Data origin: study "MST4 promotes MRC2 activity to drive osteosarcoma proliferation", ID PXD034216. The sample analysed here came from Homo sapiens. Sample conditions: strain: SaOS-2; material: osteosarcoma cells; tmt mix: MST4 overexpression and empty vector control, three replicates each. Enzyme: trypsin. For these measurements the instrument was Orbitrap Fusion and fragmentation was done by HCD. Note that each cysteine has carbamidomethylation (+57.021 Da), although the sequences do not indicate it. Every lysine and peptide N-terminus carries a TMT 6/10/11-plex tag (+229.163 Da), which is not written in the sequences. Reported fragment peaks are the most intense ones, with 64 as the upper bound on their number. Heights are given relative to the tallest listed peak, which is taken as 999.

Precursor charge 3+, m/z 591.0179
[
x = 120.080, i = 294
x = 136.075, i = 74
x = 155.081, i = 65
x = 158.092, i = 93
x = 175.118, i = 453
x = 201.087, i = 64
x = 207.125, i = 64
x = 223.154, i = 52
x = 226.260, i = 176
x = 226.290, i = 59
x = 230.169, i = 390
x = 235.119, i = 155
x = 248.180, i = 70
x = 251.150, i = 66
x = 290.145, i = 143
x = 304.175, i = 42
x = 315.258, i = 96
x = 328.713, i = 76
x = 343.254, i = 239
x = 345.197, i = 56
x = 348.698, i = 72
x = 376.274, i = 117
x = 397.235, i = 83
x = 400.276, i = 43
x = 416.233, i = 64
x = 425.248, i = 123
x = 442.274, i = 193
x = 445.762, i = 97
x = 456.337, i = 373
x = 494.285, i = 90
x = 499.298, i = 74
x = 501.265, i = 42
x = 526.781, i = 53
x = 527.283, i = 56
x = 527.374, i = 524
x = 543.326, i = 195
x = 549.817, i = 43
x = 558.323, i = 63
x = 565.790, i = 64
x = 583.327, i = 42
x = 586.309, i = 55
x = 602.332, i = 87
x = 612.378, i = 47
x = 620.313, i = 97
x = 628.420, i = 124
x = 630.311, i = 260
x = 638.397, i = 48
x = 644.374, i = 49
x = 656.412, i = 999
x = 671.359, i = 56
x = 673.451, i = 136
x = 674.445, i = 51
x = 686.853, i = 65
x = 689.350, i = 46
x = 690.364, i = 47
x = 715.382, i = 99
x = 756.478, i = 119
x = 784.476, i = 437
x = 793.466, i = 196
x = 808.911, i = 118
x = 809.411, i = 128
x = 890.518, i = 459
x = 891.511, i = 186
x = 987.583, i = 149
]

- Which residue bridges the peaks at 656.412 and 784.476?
  Here the gap is 128.064, a match for glutamine (Q) with its residue mass of 128.059.

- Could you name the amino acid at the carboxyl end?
  Arginine [R].

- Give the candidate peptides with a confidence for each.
  LIAEQPPHLTPGIR, 99%

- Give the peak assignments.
  175.12 = y1, 442.27 = y4, 543.33 = y5, 793.47 = y7, 397.24 = y7 2+, 890.52 = y8, 445.76 = y8 2+, 494.29 = y9 2+, 343.25 = b1, 456.34 = b2, 527.37 = b3, 656.41 = b4, 784.48 = b5, 558.32 = b8 2+, 158.09 = y1-NH3, 425.25 = y4-NH3, 315.26 = a1, 628.42 = a4, 756.48 = a5, 155.08 = int(PG), 201.09 = int(AE), 207.13 = int(PH-CO), 223.15 = int(HL-CO), 235.12 = int(PH), 251.15 = int(HL), 230.17 = whole tag

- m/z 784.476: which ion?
  m/z 784.476 = b5; the first 5 residues (LIAEQ), charge 1+.

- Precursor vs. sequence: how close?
  The mass error is -2.0 ppm, as the calculated m/z is 591.0191.

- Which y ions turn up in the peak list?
  y1, y4, y5, y7, y8 and y9.